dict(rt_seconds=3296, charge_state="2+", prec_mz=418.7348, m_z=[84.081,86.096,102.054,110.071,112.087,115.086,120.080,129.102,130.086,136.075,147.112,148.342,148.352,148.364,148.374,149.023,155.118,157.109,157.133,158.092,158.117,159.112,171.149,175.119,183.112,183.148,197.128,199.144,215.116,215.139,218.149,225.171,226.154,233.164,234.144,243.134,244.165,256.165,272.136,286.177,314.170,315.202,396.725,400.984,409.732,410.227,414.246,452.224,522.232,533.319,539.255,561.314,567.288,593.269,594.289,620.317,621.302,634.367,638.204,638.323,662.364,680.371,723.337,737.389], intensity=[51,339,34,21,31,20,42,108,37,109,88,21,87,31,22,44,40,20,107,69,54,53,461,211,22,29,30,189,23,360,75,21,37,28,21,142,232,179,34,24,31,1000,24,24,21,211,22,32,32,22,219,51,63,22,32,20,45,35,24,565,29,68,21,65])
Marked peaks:
638.32 → y5
171.15 → a2
539.26 → y4
175.12 → y1
199.14 → b2
136.08 → imm Y
158.09 → y1-NH3
737.39 → y6
621.30 → y5-NH3
272.14 → y2-NH3
452.22 → y3
522.23 → y4-NH3
112.09 → imm R-NH3
286.18 → int VVS
409.73 → precursor-H2O 2+
620.32 → y5-H2O
157.11 → y1-H2O
Interpretation: VVVSYNR, probability 98%
Formula: C37H61N11O11
Theoretical neutral mass: 835.4552 Da
Error: -0.2 ppm
Backbone bonds with an ion: 5 of 6
Measured neutral mass: 835.455 Da
Order taken from the database: Y5-N6

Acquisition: The digesting enzyme was trypsin. Fragmentation: HCD.